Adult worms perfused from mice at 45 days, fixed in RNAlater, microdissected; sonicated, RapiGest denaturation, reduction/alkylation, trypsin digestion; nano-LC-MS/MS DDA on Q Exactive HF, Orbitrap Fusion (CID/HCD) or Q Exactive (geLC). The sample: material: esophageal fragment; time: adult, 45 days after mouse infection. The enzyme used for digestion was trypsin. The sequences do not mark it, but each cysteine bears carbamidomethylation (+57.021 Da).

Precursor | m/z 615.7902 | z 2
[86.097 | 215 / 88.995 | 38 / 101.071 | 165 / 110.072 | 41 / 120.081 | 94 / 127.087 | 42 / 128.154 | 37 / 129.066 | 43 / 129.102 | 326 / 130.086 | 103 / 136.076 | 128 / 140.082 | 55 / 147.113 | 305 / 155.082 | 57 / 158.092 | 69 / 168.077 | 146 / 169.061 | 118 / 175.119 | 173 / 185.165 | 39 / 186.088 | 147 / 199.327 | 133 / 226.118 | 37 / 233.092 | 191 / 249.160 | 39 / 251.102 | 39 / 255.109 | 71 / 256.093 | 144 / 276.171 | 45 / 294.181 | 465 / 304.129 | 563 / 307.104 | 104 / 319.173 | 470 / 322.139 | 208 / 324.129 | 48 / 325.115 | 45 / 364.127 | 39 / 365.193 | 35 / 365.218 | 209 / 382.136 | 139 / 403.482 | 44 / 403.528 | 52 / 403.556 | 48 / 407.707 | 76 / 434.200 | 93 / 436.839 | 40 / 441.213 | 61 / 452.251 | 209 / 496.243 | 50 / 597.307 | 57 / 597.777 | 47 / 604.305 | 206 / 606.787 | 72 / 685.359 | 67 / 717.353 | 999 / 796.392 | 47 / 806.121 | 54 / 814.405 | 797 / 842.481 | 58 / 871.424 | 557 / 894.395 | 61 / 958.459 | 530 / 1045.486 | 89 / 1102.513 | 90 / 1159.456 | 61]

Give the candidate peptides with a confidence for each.
QGSSGPP(+15.99)GLDGSR, high, 90%

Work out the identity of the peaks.
86.10 is immonium L/I, 101.07 is a1, 127.09 is int GP-CO, 155.08 is int GP, 158.09 is a2, 168.08 is b2-H2O, 169.06 is b2-NH3, 175.12 is y1, 186.09 is b2, 255.11 is b3-H2O, 256.09 is b3-NH3, 319.17 is y3, 407.71 is y8++, 434.20 is y4, 496.24 is int PP(+15.99)GLD, 604.31 is y6, 606.79 is precursor-H2O++, 717.35 is y7, 796.39 is y8-H2O, 814.41 is y8, 871.42 is y9, 894.40 is b10-H2O, 958.46 is y10, 1045.49 is y11, 1102.51 is y12

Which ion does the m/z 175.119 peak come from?
m/z 175.119: y1, the last residue (R), charge 1+.

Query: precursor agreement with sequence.
Theoretical m/z 615.7891; mass error +1.8 ppm.